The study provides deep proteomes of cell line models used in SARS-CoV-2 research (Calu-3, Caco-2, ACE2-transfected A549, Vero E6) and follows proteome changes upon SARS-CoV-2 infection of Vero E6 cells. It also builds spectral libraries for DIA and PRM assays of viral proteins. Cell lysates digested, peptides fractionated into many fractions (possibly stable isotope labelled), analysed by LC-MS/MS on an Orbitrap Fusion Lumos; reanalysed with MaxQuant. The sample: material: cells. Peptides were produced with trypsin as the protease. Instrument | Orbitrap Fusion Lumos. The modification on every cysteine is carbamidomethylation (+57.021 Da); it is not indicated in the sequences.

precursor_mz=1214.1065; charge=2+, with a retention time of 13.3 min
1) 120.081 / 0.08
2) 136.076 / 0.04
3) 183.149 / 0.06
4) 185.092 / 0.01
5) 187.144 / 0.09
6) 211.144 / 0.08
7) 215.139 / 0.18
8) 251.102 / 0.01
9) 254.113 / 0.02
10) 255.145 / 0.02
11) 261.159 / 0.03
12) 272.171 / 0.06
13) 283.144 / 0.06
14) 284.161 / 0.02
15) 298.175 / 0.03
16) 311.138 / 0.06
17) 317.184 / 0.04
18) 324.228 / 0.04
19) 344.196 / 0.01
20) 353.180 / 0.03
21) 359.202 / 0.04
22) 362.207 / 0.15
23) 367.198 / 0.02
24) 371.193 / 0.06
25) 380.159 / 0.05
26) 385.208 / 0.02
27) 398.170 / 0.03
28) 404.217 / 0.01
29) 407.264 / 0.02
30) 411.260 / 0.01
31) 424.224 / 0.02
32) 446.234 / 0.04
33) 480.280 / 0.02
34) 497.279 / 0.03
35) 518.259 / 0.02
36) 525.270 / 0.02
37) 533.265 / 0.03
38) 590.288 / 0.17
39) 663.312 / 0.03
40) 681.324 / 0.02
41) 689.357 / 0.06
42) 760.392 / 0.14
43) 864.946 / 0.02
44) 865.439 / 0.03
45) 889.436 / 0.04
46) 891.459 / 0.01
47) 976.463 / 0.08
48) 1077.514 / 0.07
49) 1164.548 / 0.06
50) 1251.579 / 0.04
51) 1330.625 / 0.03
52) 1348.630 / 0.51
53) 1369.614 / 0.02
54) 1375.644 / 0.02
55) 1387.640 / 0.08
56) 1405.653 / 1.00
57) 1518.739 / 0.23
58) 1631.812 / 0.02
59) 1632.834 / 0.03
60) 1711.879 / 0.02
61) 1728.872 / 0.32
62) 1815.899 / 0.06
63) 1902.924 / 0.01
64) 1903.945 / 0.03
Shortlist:
1. TLFYSSPLLGPSSTSEAVGSSSPR: 0.99
Mods: none; Chemical formula: C106H167N27O38; Calculated monoisotopic mass: 2426.1965 Da; Precursor error: +0.8 ppm; Explained intensity: 90%; Bonds covered: 21 of 23; Neutral mass: 2426.198 Da; Order not fixed by the main ion series: T1-L2, P23-R24
Peaks accounted for: 1405.653 (y15), 1348.630 (y14), 1728.872 (y18), 1518.739 (y16), 215.139 (b2), 590.288 (y6), 362.207 (b3), 760.392 (y8), 187.144 (a2), 211.144 (PL internal), 976.463 (y10), 120.081 (imm(F)), 1387.640 (y15-H2O), 1077.514 (y11), 689.357 (y7), 1164.548 (y12), 283.144 (FY-CO internal), 183.149 (PL-CO internal), 311.138 (FY internal), 1815.899 (y19), 272.171 (y2), 380.159 (FYS-H2O internal), 136.076 (imm(Y)), 889.436 (y9), 1251.579 (y13), 446.234 (y4), 324.228 (PLL internal), 359.202 (y3), 298.175 (SPL internal), 398.170 (FYS internal), 1330.625 (y14-H2O), 533.265 (y5), 261.159 (LF internal), 255.145 (y2-NH3), 864.946 (y18++), 681.324 (b6-H2O), 385.208 (SSPL internal), 1631.812 (y17), 525.270 (b4), 424.224 (LFY internal), 1902.924 (y20), 185.092 (SP internal), 251.102 (YS internal), 891.459 (b8-H2O), 411.260 (SPLL internal), 344.196 (b3-H2O)